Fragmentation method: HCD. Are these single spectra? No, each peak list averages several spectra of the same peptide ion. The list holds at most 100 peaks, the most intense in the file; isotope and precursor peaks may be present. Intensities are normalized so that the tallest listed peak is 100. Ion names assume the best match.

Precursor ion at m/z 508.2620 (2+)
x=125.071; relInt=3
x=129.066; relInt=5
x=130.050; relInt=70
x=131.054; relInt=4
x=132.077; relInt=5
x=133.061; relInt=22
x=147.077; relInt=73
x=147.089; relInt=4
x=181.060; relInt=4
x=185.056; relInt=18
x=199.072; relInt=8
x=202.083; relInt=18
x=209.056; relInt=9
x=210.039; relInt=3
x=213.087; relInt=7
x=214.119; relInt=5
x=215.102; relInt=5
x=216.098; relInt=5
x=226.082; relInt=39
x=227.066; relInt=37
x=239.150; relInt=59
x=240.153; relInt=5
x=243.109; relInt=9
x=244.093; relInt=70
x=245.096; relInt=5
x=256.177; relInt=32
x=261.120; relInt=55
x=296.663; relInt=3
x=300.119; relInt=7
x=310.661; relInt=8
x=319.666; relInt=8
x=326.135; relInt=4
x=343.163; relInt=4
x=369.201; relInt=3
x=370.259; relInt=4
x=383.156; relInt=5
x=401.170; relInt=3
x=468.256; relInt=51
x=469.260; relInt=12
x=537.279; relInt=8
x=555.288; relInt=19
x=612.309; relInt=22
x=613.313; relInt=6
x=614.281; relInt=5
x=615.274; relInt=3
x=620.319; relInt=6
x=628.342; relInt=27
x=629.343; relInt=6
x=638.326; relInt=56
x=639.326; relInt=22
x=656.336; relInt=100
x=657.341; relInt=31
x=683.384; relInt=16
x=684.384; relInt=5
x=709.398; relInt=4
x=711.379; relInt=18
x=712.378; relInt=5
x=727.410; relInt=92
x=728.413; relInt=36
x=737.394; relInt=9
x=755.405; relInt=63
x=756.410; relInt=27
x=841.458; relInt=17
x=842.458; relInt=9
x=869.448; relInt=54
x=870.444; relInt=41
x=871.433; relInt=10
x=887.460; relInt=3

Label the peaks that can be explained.
656.336 is b6 | 727.410 is a7 | 147.077 is y1 | 244.093 is y2-NH3 | 130.050 is y1-NH3 | 755.405 is b7 | 239.150 is b2-NH3 | 638.326 is b6-H2O | 261.120 is y2 | 869.448 is b8 | 468.256 is b4 | 870.444 is b8 isotope | 728.413 is a7 isotope | 256.177 is b2 | 657.341 is b6 isotope | 628.342 is a6 | 756.410 is b7 isotope | 639.326 is b6-H2O isotope | 555.288 is b5 | 841.458 is a8 | 469.260 is b4 isotope | 871.433 is b8 2nd isotope | 243.109 is y2-H2O | 842.458 is a8 isotope | 737.394 is b7-H2O | 319.666 is b6-H2O 2+ | 537.279 is b5-H2O | 213.087 is PD internal | 300.119 is PDS internal | 629.343 is a6 isotope | 240.153 is b2-NH3 isotope | 129.066 is y1-H2O | 214.119 is VN internal | 614.281 is PDSTVN internal | 245.096 is y2-NH3 isotope | 343.163 is y3-NH3 | 131.054 is y1-NH3 isotope | 401.170 is PDST internal | 615.274 is PDSTVN internal isotope | 369.201 is b7-H2O 2+

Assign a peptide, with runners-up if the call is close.
VRPDSTVNQ
Confidence: 99%

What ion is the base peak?
m/z 656.336 is assigned as b6, that is, the first 6 residues (VRPDST), charge 1+.

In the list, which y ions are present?
y1 and y2.

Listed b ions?
b2, b4, b5, b6, b7 and b8.

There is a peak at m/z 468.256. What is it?
That peak, m/z 468.256, is b4: the first 4 residues (VRPD), charge 1+.